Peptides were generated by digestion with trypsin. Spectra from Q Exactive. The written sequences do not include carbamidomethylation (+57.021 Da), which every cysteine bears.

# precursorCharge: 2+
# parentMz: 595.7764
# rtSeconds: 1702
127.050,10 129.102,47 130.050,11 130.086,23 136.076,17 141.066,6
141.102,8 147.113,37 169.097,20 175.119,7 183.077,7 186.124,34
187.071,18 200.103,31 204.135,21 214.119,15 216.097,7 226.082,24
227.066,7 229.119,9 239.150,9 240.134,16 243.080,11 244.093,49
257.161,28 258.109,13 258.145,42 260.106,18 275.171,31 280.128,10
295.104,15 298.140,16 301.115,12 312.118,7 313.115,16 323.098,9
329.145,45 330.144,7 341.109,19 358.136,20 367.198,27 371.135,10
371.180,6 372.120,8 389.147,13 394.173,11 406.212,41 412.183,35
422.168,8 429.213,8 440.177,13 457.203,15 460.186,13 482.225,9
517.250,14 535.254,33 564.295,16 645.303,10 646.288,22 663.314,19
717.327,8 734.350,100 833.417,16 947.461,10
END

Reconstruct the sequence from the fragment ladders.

At charge 2+, a precursor m/z of 595.7764 gives a neutral mass of 1189.538 Da.

y ions in order from the C-terminus, measured from water plus a proton (19.018):
y1 147.113: +128.095 = K
y2 275.171: +128.058 = Q
y3 406.212: +131.041 = M
y4 535.254: +129.042 = E
y5 663.314: +128.060 = Q
y6 734.350: +71.036 = A
y7 833.417: +99.067 = V
y8 947.461: +114.044 = N
Step from the final y ion to the whole peptide (MH+): 243.08 = possibly D + Q, or E + N, or G + W

The b ladder begins at 1.007 (a proton) and is read from the N-terminus:
b? 244.093: +243.086 = possibly D + Q, or E + N, or G + W
b? 358.136: +114.043 = N
b? 457.203: +99.067 = V

Together the steps give {243.086}NVAQEMQK, with each open stretch written as its mass.

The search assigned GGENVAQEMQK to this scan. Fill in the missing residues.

243.086: GGE, 243.086 by calculation
Calculated mass 1189.540 Da; observed 1189.538 Da.

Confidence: 99%
Peak assignments: 147.11 y1, 275.17 y2, 406.21 y3, 535.25 y4, 663.31 y5, 734.35 y6, 833.42 y7, 947.46 y8, 244.09 b3, 358.14 b4, 457.20 b5, 129.10 y1-H2O, 130.09 y1-NH3, 257.16 y2-H2O, 258.15 y2-NH3, 645.30 y5-H2O, 646.29 y5-NH3, 717.33 y6-NH3, 226.08 b3-H2O, 341.11 b4-NH3, 440.18 b5-NH3, 216.10 a3, 186.12 int. NV-CO, 187.07 int. GE, 200.10 int. AQ, 214.12 int. NV, 258.11 int. QE, 260.11 int. MQ, 301.12 int. GEN, 329.15 int. AQE, 389.15 int. QEM, 460.19 int. AQEM